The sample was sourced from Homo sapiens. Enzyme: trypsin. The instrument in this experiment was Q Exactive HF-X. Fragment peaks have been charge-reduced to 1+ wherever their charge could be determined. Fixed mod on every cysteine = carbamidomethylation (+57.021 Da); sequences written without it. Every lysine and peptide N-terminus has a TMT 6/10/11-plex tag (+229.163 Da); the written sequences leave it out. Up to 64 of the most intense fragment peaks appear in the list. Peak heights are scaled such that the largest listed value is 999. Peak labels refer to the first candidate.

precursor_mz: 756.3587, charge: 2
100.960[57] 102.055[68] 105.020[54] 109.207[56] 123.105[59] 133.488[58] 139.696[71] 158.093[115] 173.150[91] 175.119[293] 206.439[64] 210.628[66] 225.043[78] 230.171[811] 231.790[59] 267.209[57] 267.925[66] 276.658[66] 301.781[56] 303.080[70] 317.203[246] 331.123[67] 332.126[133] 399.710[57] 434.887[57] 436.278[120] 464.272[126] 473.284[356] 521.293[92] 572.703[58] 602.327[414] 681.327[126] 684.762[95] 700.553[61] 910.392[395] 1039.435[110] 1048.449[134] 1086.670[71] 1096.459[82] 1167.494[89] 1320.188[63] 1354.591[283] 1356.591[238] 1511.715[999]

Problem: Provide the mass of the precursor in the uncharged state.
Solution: First m/z − 1.00728, then × 2: 1510.703 Da.

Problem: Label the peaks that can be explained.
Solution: y1 +R (175.119); y5 (473.284); y6 +E (602.327); y10 (1048.449); b1 +S (317.203); b2 +F (464.272); b3 +G (521.293); b4 +C (681.327); b6 +ND (910.392); b7 +E (1039.435); b8 +G (1096.459); b9 +A (1167.494); y1-NH3 (158.093); a2 (436.278); precursor (1511.715); imm E (102.055); intact tag (230.171)

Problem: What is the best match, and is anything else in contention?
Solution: SFGCNDEGALGR (prob. 99%)

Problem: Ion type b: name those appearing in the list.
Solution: b1, b2, b3, b4, b6, b7, b8 and b9.

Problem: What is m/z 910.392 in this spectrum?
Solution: Ion b6 is the peak at m/z 910.392: the first 6 residues (SFGCND), charge 1+.